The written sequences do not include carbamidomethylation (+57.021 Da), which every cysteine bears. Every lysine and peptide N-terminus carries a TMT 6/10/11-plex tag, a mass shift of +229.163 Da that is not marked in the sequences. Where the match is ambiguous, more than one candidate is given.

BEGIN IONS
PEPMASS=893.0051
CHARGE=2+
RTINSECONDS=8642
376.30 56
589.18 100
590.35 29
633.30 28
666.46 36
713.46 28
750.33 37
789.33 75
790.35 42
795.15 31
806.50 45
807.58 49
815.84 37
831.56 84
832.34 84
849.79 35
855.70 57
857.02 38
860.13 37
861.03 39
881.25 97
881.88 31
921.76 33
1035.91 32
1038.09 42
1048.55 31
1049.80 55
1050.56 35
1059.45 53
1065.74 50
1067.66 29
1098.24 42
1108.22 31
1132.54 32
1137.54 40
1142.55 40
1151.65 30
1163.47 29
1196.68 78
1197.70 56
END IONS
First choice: MLDEAVFQVFK, probability 99%
Molecular formula: C78[13C]8H135N15[15N]2O21S; Calculated mass: 1783.9948 Da; Precursor error: +0.5 ppm; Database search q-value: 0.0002; Protein match: Neuron navigator 1 (NAV1, Q8NEY1); Protein's organism: Homo sapiens; Observed mass: 1783.996 Da; Residues whose order the peaks leave open: M1-D3, V6-F7, V9-F10
What each peak is: y_1 at 376.30; y_4 at 750.33; y_7 at 1067.66; y_8 at 1196.68; b_3 at 589.18; b_5 at 789.33; b_8 at 1163.47; b_3 13C at 590.35; b_5 13C at 790.35; y_8 13C at 1197.70

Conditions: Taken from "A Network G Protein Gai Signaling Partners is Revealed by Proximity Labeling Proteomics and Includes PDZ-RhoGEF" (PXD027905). Origin (species): Homo sapiens. Protease for the digest: trypsin. Instrument = Orbitrap Fusion; fragmentation = CID. Fragments were measured at unit resolution, so match them within 0.5 m/z.